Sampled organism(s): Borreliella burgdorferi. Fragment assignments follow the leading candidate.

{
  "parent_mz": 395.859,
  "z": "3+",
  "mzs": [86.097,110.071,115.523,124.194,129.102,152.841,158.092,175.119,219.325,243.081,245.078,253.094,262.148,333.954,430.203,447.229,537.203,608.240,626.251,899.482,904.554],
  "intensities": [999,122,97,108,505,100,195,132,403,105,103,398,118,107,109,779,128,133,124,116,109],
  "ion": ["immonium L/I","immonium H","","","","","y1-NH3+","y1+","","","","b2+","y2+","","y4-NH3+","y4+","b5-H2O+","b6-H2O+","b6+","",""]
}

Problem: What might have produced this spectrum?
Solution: N(deam)HNTSAINASR
Certainty: 0.98